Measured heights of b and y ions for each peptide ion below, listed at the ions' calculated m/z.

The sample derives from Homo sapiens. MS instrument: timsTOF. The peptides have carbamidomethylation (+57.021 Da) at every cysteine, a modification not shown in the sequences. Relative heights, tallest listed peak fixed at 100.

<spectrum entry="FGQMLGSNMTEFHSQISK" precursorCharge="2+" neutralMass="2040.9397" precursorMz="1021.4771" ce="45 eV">
<MZ>333.156 464.196 475.287 562.320 577.280 634.302 699.378 846.447 975.489 1067.465 1076.537 1343.576 1465.674 1480.635</MZ>
<h>50 55 61 100 67 53 99 53 72 55 59 59 70 51</h>
<ann>"b_3" "b_4" "y_4" "y_5" "b_5" "b_6" "y_6" "y_7" "y_8" "b_10" "y_9" "b_12" "y_13" "b_13"</ann>
</spectrum>

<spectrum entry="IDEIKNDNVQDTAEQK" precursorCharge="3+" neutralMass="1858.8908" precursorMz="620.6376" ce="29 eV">
<MZ>229.118 275.171 358.161 404.214 410.196 414.709 471.245 471.730 475.251 521.264 576.299 585.293 599.340 642.807 691.326 693.331 695.334 713.383 728.849 751.876 793.371 816.397 819.384 828.410 873.911 918.453 942.453 1032.496 1041.521 1261.566</MZ>
<h>33 39 37 32 31 40 19 93 22 27 49 22 19 28 81 35 34 15 28 62 37 69 100 27 29 29 45 14 21 26</h>
<ann>"b_2" "y_2" "b_3" "y_3" "y_7^2+" "b_7^2+" "b_4" "b_8^2+" "y_4" "b_9^2+" "y_5" "b_10^2+" "b_5" "b_11^2+" "y_6" "b_12^2+" "y_12^2+" "b_6" "b_13^2+" "y_13^2+" "b_14^2+" "y_14^2+" "y_7" "b_7" "y_15^2+" "y_8" "b_8" "y_9" "b_9" "y_11"</ann>
</spectrum>

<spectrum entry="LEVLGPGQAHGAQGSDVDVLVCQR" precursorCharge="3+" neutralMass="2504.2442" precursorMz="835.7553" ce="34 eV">
<MZ>243.134 303.178 338.184 342.202 455.286 463.208 494.766 512.308 530.283 562.277 565.801 624.306 629.831 658.341 666.382 675.361 688.335 701.857 752.365 759.371 774.429 794.441 808.905 856.413 865.478 866.418 889.456 915.953 920.442 948.953 972.495 988.524 997.479 1002.537 1022.029 1025.990 1059.558 1082.532 1103.551 1130.595 1132.066 1190.583 1196.587 1247.605 1402.707 1503.722</MZ>
<h>87 14 38 53 43 55 34 46 28 44 11 36 71 25 12 53 25 24 20 22 42 11 16 22 19 17 33 21 13 22 13 20 61 10 22 100 21 73 17 7 62 10 16 10 10 7</h>
<ann>"b_2" "y_2" "y_5^2+" "b_3" "b_4" "y_3" "y_8^2+" "b_5" "b_11^2+" "y_4" "b_12^2+" "y_11^2+" "b_13^2+" "b_14^2+" "b_7" "y_5" "y_12^2+" "b_15^2+" "y_14^2+" "b_16^2+" "y_6" "b_8" "b_17^2+" "y_16^2+" "b_9" "b_18^2+" "y_7" "b_19^2+" "y_17^2+" "y_18^2+" "b_20^2+" "y_8" "y_19^2+" "b_10" "b_21^2+" "y_20^2+" "b_11" "y_21^2+" "y_9" "b_12" "y_22^2+" "y_10" "y_23^2+" "y_11" "b_15" "y_14"</ann>
</spectrum>

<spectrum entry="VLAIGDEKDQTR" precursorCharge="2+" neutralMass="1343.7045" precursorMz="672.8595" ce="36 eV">
<MZ>213.160 284.197 404.225 519.252 647.347 776.390 891.417 948.438 1061.522 1132.559</MZ>
<h>35 24 35 14 22 41 21 100 26 33</h>
<ann>"b_2" "b_3" "y_3" "y_4" "y_5" "y_6" "y_7" "y_8" "y_9" "y_10"</ann>
</spectrum>

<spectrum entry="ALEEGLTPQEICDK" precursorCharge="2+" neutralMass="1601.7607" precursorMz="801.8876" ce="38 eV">
<MZ>314.171 422.170 443.214 500.235 535.254 613.319 664.297 714.367 792.356 811.420 889.408 939.478 990.456 1068.521 1103.540 1160.562 1181.605 1289.604 1418.647 1456.662</MZ>
<h>52 99 49 68 60 100 26 64 25 15 85 28 75 19 13 7 7 40 44 13</h>
<ann>"b_3" "y_3" "b_4" "b_5" "y_4" "b_6" "y_5" "b_7" "y_6" "b_8" "y_7" "b_9" "y_8" "b_10" "y_9" "y_10" "b_11" "y_11" "y_12" "b_13"</ann>
</spectrum>

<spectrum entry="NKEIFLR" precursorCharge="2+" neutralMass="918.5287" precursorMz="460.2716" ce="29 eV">
<MZ>243.145 288.203 372.188 435.271 548.355 632.340 677.398 805.493</MZ>
<h>31 28 58 80 65 54 100 44</h>
<ann>"b_2" "y_2" "b_3" "y_3" "y_4" "b_5" "y_5" "y_6"</ann>
</spectrum>

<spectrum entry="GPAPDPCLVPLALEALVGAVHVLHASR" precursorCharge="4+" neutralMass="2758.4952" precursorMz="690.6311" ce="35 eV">
<MZ>262.151 333.188 341.703 410.233 438.198 459.767 470.247 523.796 535.251 573.331 583.331 629.873 665.391 682.399 695.282 729.912 786.454 808.366 819.458 821.973 878.515 907.434 918.527 927.041 989.564 1046.585 1117.571 1145.635 1145.654 1161.659 1188.608 1258.738 1301.692 1329.775</MZ>
<h>23 27 53 56 17 61 32 60 21 60 57 48 56 40 32 23 35 96 21 57 20 63 30 100 47 27 21 26 22 32 28 21 22 24</h>
<ann>"y_2" "y_3" "y_6^2+" "y_7^2+" "b_5" "y_8^2+" "y_4" "y_10^2+" "b_6" "y_11^2+" "y_5" "y_12^2+" "y_13^2+" "y_6" "b_7" "y_14^2+" "y_15^2+" "b_8" "y_7" "y_16^2+" "y_17^2+" "b_9" "y_8" "y_18^2+" "y_9" "y_10" "b_11" "b_23^2+" "y_11" "y_22^2+" "b_12" "y_12" "b_13" "y_13"</ann>
</spectrum>